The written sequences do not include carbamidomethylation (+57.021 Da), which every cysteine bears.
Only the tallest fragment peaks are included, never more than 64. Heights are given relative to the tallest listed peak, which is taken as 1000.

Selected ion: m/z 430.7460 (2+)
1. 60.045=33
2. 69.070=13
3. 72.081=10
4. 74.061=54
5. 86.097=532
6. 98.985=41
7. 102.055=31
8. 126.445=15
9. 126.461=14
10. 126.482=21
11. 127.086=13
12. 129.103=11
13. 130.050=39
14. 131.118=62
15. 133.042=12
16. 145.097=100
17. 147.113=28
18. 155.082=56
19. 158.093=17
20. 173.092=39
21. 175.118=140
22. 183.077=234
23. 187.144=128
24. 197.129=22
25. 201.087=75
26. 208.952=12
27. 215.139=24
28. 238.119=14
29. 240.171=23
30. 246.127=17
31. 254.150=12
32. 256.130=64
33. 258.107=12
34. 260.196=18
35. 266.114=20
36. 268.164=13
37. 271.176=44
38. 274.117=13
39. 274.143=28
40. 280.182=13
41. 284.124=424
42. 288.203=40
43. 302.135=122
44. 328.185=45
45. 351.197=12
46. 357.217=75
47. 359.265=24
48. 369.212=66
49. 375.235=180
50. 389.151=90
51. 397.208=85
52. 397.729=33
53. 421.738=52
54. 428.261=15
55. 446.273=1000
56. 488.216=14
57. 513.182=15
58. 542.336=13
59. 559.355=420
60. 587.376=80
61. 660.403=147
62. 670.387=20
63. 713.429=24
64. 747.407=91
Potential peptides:
  (ac)-SATIASLR	0.70
  (ac)-SATLASLR	0.25
Assigned peaks, taking the likeliest candidate:
y1: 175.12
y2: 288.20
y3: 375.24
y4: 446.27
y5: 559.36
y5++: 280.18
y6: 660.40
b1: 130.05
b2: 201.09
b3: 302.14
y1-NH3: 158.09
y2-NH3: 271.18
y4-H2O: 428.26
y7-H2O: 713.43
b2-H2O: 183.08
b3-H2O: 284.12
b4-H2O: 397.21
a1: 102.06
a2: 173.09
a3: 274.14
precursor-H2O++: 421.74
int TI-CO: 187.14
int TI-H2O: 197.13
int TI: 215.14
imm S: 60.05
imm T: 74.06
imm L/I: 86.10

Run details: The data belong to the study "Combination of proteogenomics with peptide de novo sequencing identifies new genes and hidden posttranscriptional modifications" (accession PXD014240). Sample species: Sordaria macrospora. The protease here was trypsin.